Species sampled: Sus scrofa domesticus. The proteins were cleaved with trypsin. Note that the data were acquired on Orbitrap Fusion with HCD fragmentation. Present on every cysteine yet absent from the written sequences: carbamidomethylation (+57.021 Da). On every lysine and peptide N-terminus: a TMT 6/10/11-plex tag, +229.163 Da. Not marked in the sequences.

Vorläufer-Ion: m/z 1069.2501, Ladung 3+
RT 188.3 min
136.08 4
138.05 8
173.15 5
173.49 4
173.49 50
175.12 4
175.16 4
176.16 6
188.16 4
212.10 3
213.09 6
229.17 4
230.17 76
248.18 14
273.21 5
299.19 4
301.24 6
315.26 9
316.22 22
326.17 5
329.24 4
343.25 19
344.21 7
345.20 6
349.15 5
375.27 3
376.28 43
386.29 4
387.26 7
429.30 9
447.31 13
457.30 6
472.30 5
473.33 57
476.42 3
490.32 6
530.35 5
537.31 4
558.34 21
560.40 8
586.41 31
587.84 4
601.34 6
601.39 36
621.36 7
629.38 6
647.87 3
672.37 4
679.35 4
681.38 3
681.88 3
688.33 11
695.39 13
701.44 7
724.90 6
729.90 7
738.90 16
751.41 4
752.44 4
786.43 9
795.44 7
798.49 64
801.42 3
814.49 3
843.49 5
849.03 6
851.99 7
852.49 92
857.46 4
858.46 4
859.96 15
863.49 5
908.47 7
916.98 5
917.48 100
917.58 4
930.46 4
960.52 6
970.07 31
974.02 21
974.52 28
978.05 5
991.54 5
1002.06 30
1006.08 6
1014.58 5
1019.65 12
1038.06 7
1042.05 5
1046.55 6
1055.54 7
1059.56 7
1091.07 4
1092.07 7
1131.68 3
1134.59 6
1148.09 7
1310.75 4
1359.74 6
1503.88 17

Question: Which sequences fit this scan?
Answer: VEKEETSGASIEDIYANIPDLPK
ID confidence: high

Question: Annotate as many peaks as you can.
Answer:
- y1 +K, 376.28
- y2 +P, 473.33
- y3 +L, 586.41
- y4 +D, 701.44
- y5 +P, 798.49
- b1 +V, 329.24
- b5++, 537.31
- b6++ +T, 587.84
- b9++ +SGA, 695.39
- b10++ +S, 738.90
- b11++ +I, 795.44
- b12++ +E, 859.96
- b13++ +D, 917.48
- b14++ +I, 974.02
- b15++ +Y, 1055.54
- b16++ +A, 1091.07
- b17++ +N, 1148.09
- y9-H2O++, 621.36
- b10-H2O++, 729.90
- b11-H2O++, 786.43
- b13-H2O++, 908.47
- b15-H2O++, 1046.55
- a1, 301.24
- int. IPD, 326.17
- int. YAN, 349.15
- Imm-Y, 136.08
- tag ion, 230.17
- b14++ 13C, 974.52

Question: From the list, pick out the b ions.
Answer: b1, b5, b6, b9, b10, b11, b12, b13, b14, b15, b16 and b17.

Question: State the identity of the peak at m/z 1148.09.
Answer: The signal at m/z 1148.09 is annotated b17++: the first 17 residues (VEKEETSGASIEDIYAN), charge 2+.

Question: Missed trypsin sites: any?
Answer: 1 (after K3).

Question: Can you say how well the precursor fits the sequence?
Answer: -2.8 ppm, based on a calculated m/z of 1069.2531.